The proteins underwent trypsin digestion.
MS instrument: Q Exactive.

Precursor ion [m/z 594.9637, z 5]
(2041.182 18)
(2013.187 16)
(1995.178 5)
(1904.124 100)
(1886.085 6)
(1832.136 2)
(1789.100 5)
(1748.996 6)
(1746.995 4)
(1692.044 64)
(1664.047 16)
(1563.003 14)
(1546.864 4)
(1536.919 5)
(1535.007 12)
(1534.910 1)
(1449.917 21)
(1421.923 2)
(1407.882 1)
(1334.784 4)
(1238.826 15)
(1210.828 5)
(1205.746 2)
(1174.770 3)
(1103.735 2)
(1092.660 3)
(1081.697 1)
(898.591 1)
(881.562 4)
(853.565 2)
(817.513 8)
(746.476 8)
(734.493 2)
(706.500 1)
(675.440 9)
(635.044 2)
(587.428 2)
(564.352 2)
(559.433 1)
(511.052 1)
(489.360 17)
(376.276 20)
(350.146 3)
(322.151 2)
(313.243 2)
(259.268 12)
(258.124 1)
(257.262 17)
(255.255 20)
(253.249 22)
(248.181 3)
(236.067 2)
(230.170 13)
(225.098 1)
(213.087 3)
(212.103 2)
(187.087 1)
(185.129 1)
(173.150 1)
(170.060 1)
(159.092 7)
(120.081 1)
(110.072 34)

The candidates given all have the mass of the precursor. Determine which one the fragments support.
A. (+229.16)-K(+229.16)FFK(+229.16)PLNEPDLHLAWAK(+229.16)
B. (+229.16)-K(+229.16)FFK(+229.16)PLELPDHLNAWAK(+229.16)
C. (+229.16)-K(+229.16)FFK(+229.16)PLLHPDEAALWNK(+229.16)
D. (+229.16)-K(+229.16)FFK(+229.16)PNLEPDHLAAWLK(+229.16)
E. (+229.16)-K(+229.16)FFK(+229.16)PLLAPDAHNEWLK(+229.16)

D; (+229.16)-K(+229.16)FFK(+229.16)PNLEPDHLAAWLK(+229.16).

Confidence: 99%
Peak assignments: y1 at 376.276, y2 at 489.360, y3 at 675.440, y4 at 746.476, y5 at 817.513, b1 at 587.428, b2 at 734.493, b3 at 881.562, b4 at 1238.826, b6 at 1449.917, b7 at 1563.003, b8 at 1692.044, b9 at 1789.100, b10 at 1904.124, b11 at 2041.182, a1 at 559.433, a2 at 706.500, a3 at 853.565, a4 at 1210.828, a6 at 1421.923, a7 at 1535.007, a8 at 1664.047, a11 at 2013.187, LA internal at 185.129, PN internal at 212.103, PD internal at 213.087, AW internal at 258.124, PDH internal at 350.146, immonium H at 110.072, immonium F at 120.081, immonium W at 159.092, intact tag at 230.170